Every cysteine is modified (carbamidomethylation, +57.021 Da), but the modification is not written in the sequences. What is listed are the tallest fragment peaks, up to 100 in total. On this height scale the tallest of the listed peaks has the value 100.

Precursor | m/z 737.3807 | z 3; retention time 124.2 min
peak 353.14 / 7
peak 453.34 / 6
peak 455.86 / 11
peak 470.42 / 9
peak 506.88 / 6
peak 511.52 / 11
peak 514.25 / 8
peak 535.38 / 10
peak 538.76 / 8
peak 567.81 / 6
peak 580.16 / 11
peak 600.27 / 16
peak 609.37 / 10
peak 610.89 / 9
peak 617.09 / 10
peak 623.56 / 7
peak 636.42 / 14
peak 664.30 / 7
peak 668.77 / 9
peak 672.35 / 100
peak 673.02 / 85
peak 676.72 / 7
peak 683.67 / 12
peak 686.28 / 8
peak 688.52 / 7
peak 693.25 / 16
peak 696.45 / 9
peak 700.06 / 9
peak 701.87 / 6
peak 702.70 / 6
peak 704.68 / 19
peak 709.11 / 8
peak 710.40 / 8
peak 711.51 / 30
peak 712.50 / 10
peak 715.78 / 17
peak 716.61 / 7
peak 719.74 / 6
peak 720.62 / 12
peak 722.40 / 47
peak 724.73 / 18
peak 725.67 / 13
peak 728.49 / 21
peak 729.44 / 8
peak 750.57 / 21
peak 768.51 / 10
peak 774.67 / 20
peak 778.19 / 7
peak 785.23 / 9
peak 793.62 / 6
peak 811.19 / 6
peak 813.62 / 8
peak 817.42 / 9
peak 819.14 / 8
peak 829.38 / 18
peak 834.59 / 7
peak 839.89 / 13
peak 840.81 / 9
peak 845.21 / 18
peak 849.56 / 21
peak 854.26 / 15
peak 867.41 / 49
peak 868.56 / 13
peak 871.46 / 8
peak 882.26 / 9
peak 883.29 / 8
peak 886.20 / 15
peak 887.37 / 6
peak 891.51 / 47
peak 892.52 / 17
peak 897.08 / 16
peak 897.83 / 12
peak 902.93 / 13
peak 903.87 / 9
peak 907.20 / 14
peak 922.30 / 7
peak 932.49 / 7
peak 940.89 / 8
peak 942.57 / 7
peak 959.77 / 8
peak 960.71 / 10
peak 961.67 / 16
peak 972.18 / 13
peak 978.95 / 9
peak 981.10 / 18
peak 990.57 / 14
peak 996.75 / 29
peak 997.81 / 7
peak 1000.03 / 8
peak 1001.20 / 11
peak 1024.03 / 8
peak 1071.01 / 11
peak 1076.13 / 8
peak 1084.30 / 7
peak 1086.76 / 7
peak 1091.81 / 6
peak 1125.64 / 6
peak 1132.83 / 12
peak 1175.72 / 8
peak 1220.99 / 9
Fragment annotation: y6 at 728.49, y7 at 891.51, y8 at 990.57, y10 at 1175.72, y12^2+ at 672.35, y14^2+ at 750.57, y17^2+ at 907.20, b6 at 711.51, b7 at 768.51, b8 at 867.41, b12^2+ at 610.89, y6-18 at 710.40, b8-18 at 849.56, b6 13C at 712.50, y6 13C at 729.44, b8 13C at 868.56, y7 13C at 892.52
Proposed peptide: SYFEALGVPAGQVYPIAYEK(+8)
Confidence: highly likely, 90%
Mods: a heavy SILAC label on K20
Formula: C99[13C]6H152N20[15N]2O30
Calculated mass: 2209.1187 Da
Precursor error: +0.7 ppm
Explained intensity: 29%
Backbone bonds with an ion: 8 of 19
From protein: Uncharacterized protein (NWMN_1746, A0A0H3KHB9)
Residues: 73-92

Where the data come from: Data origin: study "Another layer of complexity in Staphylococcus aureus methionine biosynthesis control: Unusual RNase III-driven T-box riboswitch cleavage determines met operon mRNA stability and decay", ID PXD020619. Sample species: Staphylococcus aureus subsp. aureus str. Newman. Proteins were cut into peptides with trypsin. Fragment ions were generated by CID. Fragment tolerance: 0.5 m/z.